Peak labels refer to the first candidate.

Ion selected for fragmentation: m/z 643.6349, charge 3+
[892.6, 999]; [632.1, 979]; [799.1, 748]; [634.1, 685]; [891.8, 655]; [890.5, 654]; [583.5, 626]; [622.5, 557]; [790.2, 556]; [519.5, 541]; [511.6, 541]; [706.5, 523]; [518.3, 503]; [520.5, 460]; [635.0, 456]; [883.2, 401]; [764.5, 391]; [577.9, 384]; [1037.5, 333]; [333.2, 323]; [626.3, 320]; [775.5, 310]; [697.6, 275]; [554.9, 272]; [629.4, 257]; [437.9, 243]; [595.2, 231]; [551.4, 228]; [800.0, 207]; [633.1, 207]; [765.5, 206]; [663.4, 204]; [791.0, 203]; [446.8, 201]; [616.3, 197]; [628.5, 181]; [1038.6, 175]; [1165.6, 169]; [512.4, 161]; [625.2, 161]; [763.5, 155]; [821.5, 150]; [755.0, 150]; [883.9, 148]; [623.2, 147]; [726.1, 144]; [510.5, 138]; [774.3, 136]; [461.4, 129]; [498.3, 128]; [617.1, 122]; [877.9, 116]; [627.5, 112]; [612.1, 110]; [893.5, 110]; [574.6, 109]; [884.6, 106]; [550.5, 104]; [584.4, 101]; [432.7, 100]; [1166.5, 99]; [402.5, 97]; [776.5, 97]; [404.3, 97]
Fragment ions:
m/z 333.2: y2 +WK
m/z 404.3: y3 +A
m/z 461.4: y4 +G
m/z 518.3: y5 +G
m/z 775.5: y7 +EQ
m/z 890.5: y8 +D
m/z 1037.5: y9 +M[+15.9949]
m/z 519.5: y9^2+
m/z 554.9: y10^2+ +A
m/z 1165.6: y11 +G
m/z 583.5: y11^2+
m/z 634.1: y12^2+ +T
m/z 550.5: b6
m/z 663.4: b7 +L
m/z 764.5: b8 +T
m/z 821.5: b9 +G
m/z 446.8: b10^2+ +A
m/z 577.9: b12^2+ +M[+15.9949]D
m/z 706.5: b14^2+ +EQ
m/z 763.5: b16^2+ +GG
m/z 799.1: b17^2+ +A
m/z 629.4: y6-NH3
m/z 402.5: b9-H2O^2+
m/z 437.9: b10-H2O^2+
m/z 697.6: b14-H2O^2+
m/z 726.1: b15-H2O^2+
m/z 765.5: b8 isotope
m/z 776.5: y7 isotope
m/z 1038.6: y9 isotope
m/z 1166.5: y11 isotope
Best hit: AGHVANLTGAM[+15.9949]DEQGGAWK
Probability correct: 99%
PTMs: oxidation on M11; Theoretical neutral mass: 1927.8847 Da; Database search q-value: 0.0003; Precursor neutral mass: 1927.883 Da

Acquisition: The sample: run type: fraction series; organism: Methanosaeta and Candidatus Velamenicoccus archaeovorus (enrichment culture); material: cells; medium: methanogenic medium with limonene as carbon source; fraction: gel slice 10. Enzyme: trypsin. Which instrument and fragmentation? LTQ Orbitrap Velos and CID. Fragment masses are of low resolution, good to about 0.5 m/z.